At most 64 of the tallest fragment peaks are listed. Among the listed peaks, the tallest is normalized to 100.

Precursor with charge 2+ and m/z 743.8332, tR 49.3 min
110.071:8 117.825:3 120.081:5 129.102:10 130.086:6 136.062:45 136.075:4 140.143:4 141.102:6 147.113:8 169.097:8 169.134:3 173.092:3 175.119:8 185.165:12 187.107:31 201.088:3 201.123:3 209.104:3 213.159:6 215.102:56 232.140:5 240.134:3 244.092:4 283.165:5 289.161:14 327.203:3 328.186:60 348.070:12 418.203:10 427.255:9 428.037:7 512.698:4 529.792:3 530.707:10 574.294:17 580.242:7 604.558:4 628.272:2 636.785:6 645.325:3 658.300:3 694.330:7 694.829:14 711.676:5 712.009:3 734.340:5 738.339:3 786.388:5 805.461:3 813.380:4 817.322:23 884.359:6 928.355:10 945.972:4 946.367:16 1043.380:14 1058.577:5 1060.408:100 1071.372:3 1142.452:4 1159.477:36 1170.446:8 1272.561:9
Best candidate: DVLVNEY[Phospho]GVEGGR - 0.99
Elemental formula: C60H96N17O25P
Calculated mass: 1485.6501 Da
Explained intensity: 67%
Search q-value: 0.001
Organism: Pseudomonas aeruginosa
Residues the ladder does not order: D1-V2, G8-V9
Identified fragments: [(136.08, "imm Y"), (175.12, "y1"), (185.17, "VL-28 internal"), (187.11, "a2"), (213.16, "VL internal"), (215.10, "b2"), (232.14, "y2"), (244.09, "NE internal"), (289.16, "y3"), (327.20, "LVN internal"), (328.19, "b3"), (418.20, "y4"), (427.26, "b4"), (530.71, "y9^2"), (574.29, "y6"), (580.24, "y10^2"), (628.27, "y11-17^2"), (636.79, "y11^2"), (817.32, "y7"), (928.36, "y8-18"), (946.37, "y8"), (1043.38, "y9-17"), (1060.41, "y9"), (1142.45, "y10-17"), (1159.48, "y10"), (1272.56, "y11")]

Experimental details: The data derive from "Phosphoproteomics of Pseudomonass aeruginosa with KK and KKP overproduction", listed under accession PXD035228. Organism of origin: Pseudomonas aeruginosa PAO1. The sample: strain: PAO1; genotype: overexpression of pfkA-pfkB-pfpC (KKP) from pHERD20T; treatment: L-arabinose induction; medium: LB with ampicillin. For digestion, trypsin was used. Tandem mass spectra were obtained on Q Exactive HF by means of HCD fragmentation.